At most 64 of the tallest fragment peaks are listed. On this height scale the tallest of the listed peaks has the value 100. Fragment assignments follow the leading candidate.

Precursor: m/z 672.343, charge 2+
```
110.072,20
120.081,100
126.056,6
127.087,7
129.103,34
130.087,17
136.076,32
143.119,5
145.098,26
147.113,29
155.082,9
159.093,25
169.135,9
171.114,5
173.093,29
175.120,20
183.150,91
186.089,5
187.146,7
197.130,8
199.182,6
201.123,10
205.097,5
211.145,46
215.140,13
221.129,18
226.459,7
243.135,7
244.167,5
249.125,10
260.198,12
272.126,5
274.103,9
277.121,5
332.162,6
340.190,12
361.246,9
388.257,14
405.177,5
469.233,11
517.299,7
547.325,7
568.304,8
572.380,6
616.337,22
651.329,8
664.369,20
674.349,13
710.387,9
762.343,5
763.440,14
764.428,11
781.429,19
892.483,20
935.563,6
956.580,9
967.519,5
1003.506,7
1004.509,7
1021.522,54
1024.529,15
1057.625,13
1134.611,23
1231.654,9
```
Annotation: 147.11 is y(1); 260.20 is y(2); 361.25 is y(3); 547.33 is y(4); 710.39 is y(5); 781.43 is y(6); 1024.53 is y(8); 173.09 is b(2); 129.10 is y(1)-H2O; 130.09 is y(1)-NH3; 155.08 is b(2)-H2O; 145.10 is a(2); 120.08 is Imm-F; 136.08 is Imm-Y; 159.09 is Imm-W
Ranked matches: {"ATFGWAYWTLK": "99%"}
PTMs: none; Molecular formula: C68H90N14O15; Matched intensity: 37%; Neutral mass: 1342.671 Da; Order not fixed by the main ion series: A1-T2, G4-W5
Probable second peptide in the scan: IPIEEVFEQLK (2+, m/z 672.87): 211.15 is b(2); 388.26 is y(3); 517.30 is y(4); 664.37 is y(5); 763.44 is y(6); 892.48 is y(7); 1021.52 is y(8); 1134.61 is y(9); 1231.65 is y(10)

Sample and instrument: The digest was prepared with trypsin. The peptide ions were fragmented by HCD.